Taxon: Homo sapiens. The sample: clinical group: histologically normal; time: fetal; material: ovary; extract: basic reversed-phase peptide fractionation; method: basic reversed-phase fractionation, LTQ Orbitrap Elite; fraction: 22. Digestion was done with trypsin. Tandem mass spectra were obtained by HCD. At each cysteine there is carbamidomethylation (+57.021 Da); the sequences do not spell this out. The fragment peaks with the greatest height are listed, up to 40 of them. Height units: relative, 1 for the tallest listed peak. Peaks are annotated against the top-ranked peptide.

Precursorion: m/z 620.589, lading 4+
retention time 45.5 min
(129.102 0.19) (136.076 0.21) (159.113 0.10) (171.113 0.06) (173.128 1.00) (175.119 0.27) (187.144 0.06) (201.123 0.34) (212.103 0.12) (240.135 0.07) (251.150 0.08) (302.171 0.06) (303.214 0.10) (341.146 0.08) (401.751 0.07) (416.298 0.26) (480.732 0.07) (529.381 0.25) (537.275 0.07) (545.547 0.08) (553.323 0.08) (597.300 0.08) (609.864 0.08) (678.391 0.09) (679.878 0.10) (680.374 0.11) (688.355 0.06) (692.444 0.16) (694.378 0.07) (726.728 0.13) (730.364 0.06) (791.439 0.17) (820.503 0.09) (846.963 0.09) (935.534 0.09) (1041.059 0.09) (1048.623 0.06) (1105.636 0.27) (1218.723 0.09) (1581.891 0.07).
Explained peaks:
136.076: immonium Y
171.113: LG internal
173.128: a2
175.119: y1
201.123: b2
212.103: PN internal
251.150: HL internal
302.171: b3
303.214: y2
341.146: PNE internal
416.298: y3
529.381: y4
553.323: y9^2+
597.300: PNEKQ internal
609.864: y10^2+
678.391: y11^2+
692.444: y5
694.378: y17^3+
726.728: y18^3+
791.439: y13^2+
820.503: y6
846.963: y14-17^2+
935.534: y7
1041.059: y17^2+
1048.623: y8
1105.636: y9
1218.723: y10
Likeliest peptide: SITPNEKQPEHLGLDQYIIKR
ID confidence: 0.99
Alternative assignments: nothing close
Molecular formula: C110H179N31O34
Calculated mass: 2478.3231 Da
Matched intensity: 80%
Cleavages seen: 15 of 20
Neutral mass: 2478.327 Da
Order taken from the database: S1-I2, N5-Q8, P9-E10